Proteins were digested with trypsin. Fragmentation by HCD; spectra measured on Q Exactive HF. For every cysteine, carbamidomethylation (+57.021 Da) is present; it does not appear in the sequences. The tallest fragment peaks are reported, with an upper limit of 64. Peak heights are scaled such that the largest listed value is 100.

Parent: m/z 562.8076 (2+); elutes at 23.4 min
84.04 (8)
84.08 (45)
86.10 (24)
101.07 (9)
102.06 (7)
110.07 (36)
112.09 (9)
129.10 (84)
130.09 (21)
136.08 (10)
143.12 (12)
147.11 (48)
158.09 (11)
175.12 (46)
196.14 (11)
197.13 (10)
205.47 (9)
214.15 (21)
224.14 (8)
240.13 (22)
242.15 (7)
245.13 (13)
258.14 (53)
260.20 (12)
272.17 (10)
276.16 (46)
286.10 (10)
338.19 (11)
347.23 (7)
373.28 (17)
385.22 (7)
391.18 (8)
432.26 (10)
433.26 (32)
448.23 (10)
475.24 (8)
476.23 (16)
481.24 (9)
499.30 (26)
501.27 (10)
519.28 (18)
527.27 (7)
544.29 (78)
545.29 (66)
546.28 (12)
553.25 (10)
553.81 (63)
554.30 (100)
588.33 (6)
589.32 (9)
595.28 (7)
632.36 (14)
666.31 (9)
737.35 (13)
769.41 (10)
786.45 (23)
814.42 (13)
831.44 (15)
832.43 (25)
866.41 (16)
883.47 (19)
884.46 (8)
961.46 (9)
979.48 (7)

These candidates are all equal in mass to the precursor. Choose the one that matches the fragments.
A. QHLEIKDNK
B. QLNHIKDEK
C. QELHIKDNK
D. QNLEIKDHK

Best fit: B
The b and y ion matches total 1 for A, 9 for B, 1 for C and 3 for D.

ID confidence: secure
Assigned peaks:
84.04	E-H2O immonium
84.08	K-NH3 immonium
86.10	L/I immonium
101.07	a1
102.06	E immonium
110.07	H immonium
129.10	y1-H2O
130.09	y1-NH3
147.11	y1
214.15	a2
224.14	b2-H2O
242.15	b2
258.14	y2-H2O
276.16	y2
338.19	b3-H2O
385.22	y6++
391.18	y3
475.24	b4-H2O
476.23	b4-NH3
481.24	b8-NH3++
501.27	y4-H2O
519.28	y4
553.81	p-H2O++
554.30	p-NH3++
588.33	b5-H2O
589.32	b5-NH3
632.36	y5
769.41	y6
831.44	b7-H2O
832.43	b7-NH3
883.47	y7
961.46	b8-NH3